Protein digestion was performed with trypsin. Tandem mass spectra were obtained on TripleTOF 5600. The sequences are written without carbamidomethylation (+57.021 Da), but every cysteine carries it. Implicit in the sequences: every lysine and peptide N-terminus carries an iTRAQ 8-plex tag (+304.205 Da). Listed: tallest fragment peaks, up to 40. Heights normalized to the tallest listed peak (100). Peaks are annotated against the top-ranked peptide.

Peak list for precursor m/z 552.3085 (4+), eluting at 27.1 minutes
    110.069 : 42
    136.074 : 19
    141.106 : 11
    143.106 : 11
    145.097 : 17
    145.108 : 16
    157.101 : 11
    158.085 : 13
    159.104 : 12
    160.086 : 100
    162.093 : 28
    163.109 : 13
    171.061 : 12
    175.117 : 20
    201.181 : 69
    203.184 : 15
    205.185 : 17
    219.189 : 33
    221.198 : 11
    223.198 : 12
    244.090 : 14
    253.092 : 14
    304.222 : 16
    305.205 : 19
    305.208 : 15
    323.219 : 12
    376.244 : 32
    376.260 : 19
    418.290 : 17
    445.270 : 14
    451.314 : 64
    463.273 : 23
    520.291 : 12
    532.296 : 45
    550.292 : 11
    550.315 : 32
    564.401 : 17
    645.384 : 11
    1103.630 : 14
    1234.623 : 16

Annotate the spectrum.
451.314,y1 +K
564.401,y2 +L
418.290,y5^2+ +SAL
376.244,b1 +A
463.273,b2 +S
550.315,b3 +S
1234.623,b9
445.270,b2-18
532.296,b3-18
645.384,b4-18
110.069,immonium H

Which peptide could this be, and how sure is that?
ASSLNENVDHSALLK
Confidence: high
Close rivals: none close

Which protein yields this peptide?
Neurabin-2 (Ppp1r9b, Q6R891), residues 98 to 112.

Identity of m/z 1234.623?
The identity of the m/z 1234.623 peak is b9: the first 9 residues (ASSLNENVD), charge 1+.

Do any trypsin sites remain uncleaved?
No missed sites.